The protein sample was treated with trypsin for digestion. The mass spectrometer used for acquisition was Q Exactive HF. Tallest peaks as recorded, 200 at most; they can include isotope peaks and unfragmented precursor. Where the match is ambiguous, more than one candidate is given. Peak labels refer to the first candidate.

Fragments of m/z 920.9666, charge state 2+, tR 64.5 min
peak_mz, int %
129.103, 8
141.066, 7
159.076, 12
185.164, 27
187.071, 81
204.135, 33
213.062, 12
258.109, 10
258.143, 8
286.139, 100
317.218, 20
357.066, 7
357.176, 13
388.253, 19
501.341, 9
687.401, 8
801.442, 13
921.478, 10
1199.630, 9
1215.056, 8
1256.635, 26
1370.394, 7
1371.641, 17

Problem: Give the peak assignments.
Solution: 204.135 y2, 317.218 y3, 388.253 y4, 501.341 y5, 687.401 y7, 801.442 y8, 1199.630 y12, 1256.635 y13, 187.071 b2, 286.139 b3, 129.103 y1-H2O, 159.076 a2, 258.143 a3, 357.176 int(IADG)

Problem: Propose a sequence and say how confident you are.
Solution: GEVIADGPATENGELALGK (prob. 98%)